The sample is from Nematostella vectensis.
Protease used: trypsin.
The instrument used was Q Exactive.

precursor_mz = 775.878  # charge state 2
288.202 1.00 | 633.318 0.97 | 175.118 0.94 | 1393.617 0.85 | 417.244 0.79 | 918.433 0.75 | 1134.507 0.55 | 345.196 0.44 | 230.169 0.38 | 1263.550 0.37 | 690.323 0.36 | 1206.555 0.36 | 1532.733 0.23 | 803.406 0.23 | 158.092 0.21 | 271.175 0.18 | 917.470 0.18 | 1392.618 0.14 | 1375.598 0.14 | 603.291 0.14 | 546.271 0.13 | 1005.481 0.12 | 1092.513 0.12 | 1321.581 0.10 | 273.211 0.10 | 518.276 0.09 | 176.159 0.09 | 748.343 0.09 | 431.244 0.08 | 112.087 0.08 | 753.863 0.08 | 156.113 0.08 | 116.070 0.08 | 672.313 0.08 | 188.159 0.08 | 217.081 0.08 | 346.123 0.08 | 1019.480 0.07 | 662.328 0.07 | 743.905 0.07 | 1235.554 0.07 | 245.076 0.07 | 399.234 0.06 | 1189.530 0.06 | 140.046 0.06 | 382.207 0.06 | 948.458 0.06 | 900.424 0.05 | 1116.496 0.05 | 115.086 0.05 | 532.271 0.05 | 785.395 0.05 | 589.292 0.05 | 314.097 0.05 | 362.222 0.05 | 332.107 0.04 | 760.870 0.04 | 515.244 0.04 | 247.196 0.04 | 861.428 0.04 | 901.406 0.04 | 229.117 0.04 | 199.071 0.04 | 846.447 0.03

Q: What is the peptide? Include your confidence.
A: (tmt)-DNSGSIDTDELR
Confidence: 99%

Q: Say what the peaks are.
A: y2 288.20 | y5 633.32 | y1 175.12 | y3 417.24 | b7 918.43 | b9 1134.51 | b1 345.20 | whole tag 230.17 | b10 1263.55 | b5 690.32 | y11 1206.56 | b6 803.41 | y1-NH3 158.09 | y2-NH3 271.18 | b4 603.29 | b3 546.27 | y9 1005.48 | y10 1092.51 | a3 518.28 | y6 748.34 | a2 431.24 | imm(R-NH3) 112.09 | b5-H2O 672.31 | int(DT) 217.08 | int(TDE) 346.12 | b8 1019.48 | a5 662.33 | a10 1235.55 | int(DE) 245.08 | y3-H2O 399.23 | y11-NH3 1189.53 | y8 948.46 | b7-H2O 900.42 | b9-H2O 1116.50 | y4 532.27 | b6-H2O 785.40 | int(DTD-H2O) 314.10 | int(DTD) 332.11 | y4-NH3 515.24 | y7 861.43 | b7-NH3 901.41 | int(ID) 229.12 | int(DT-H2O) 199.07

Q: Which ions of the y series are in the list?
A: y1, y2, y3, y4, y5, y6, y7, y8, y9, y10 and y11.

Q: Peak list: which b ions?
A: b1, b3, b4, b5, b6, b7, b8, b9 and b10.